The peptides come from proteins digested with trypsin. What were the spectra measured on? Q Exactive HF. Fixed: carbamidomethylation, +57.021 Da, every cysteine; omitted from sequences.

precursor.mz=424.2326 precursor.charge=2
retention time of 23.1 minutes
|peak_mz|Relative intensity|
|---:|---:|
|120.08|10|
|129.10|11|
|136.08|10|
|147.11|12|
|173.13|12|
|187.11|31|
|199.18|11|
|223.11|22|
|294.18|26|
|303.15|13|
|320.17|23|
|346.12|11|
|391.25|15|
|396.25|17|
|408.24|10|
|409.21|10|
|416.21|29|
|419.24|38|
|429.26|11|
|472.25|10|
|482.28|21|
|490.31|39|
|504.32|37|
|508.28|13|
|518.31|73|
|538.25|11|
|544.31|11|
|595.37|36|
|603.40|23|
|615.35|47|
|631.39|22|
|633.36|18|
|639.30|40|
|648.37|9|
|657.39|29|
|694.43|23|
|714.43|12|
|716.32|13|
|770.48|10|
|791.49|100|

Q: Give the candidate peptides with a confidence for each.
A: DVEPFIK, probability 95%

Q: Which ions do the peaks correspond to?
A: 615.35 y5-H2O, 504.32 y4, 187.11 a2, 633.36 y5, 714.43 y6-H2O, 147.11 y1, 129.10 y1-H2O, 120.08 imm. F

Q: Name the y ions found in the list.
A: y1, y4 and y5.